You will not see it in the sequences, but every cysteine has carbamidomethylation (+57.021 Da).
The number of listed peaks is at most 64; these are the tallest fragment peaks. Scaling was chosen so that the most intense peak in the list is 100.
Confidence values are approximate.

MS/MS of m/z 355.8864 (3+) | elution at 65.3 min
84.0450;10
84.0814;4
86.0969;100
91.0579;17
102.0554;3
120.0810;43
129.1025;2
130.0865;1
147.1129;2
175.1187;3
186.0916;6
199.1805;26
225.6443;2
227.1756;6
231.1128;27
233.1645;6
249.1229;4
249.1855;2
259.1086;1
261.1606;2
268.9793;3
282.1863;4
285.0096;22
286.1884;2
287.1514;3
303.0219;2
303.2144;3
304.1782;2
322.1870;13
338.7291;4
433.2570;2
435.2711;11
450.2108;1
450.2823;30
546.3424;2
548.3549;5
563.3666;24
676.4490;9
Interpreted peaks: [(147.1129, "y1 +K"), (303.2144, "y2 +R"), (450.2823, "y3 +F"), (225.6443, "y3(2+)"), (563.3666, "y4 +I"), (282.1863, "y4(2+)"), (676.4490, "y5 +L"), (338.7291, "y5(2+)"), (129.1025, "y1-H2O"), (130.0865, "y1-NH3"), (286.1884, "y2-NH3"), (433.2570, "y3-NH3"), (546.3424, "y4-NH3"), (259.1086, "b2-H2O"), (102.0554, "a1"), (249.1229, "a2"), (199.1805, "internal LL-CO"), (227.1756, "internal LL"), (233.1645, "internal FL-CO"), (261.1606, "internal FL"), (304.1782, "internal FR"), (84.0450, "imm. E-H2O"), (84.0814, "imm. K-NH3"), (86.0969, "imm. L/I"), (120.0810, "imm. F")]
Likeliest peptide: EFLLIFRK
Confidence: very high
Next best: nothing close
Modifications: none
Chemical formula: C53H84N12O11
Monoisotopic mass: 1064.6383 Da
Share of listed intensity explained: 72%
Protein match: EF-hand domain-containing protein (DPMN_123039, A0A9D4GTP7)
Organism: Dreissena polymorpha
Neutral mass: 1064.637 Da

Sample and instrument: organism=Dreissena polymorpha. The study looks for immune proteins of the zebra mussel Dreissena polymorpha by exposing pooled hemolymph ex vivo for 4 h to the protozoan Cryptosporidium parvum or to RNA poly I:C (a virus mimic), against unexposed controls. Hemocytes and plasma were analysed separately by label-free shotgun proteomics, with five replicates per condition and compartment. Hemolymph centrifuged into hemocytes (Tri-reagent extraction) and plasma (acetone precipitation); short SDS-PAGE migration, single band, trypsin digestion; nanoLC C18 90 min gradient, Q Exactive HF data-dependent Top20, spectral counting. The protein sample was treated with trypsin for digestion. MS/MS acquired on Q Exactive HF.